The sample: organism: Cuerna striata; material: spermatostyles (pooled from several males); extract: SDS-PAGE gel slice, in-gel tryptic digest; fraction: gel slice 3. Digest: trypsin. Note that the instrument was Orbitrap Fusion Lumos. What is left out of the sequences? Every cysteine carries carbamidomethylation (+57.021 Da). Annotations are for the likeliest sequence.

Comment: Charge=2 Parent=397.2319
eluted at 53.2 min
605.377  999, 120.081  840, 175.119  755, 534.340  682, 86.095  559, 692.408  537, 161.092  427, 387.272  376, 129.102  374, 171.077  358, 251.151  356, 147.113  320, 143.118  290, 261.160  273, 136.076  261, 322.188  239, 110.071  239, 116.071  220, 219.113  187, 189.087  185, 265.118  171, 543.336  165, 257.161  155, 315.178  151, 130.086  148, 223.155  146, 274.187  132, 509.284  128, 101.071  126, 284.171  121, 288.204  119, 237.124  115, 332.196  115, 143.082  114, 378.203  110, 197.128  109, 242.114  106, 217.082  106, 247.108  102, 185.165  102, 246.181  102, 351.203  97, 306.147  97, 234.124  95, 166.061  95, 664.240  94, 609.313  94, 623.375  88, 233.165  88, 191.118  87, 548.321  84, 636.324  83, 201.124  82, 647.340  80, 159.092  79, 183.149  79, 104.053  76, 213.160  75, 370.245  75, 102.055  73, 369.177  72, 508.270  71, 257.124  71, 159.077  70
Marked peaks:
- y1, 175.12
- y2, 274.19
- y3, 387.27
- y4, 534.34
- y5, 605.38
- y6, 692.41
- b2, 189.09
- y2-NH3, 257.16
- y3-NH3, 370.25
- b2-H2O, 171.08
- b3-H2O, 242.11
- a2, 161.09
- internal SA, 159.08
- internal LV-CO, 185.17
- internal AF-CO, 191.12
- internal LV, 213.16
- internal AF, 219.11
- internal FL-CO, 233.17
- internal FL, 261.16
- internal SAF, 306.15
- internal AFL, 332.20
- imm. L/I, 86.10
- imm. F, 120.08
Proposed peptide: TSAFLVR
Confidence in the match: very high
Modifications: none | Monoisotopic mass: 792.4494 Da | Precursor error: -0.2 ppm | Share of listed intensity explained: 56% | Cleavages seen: 6 of 6 | Measured neutral mass: 792.449 Da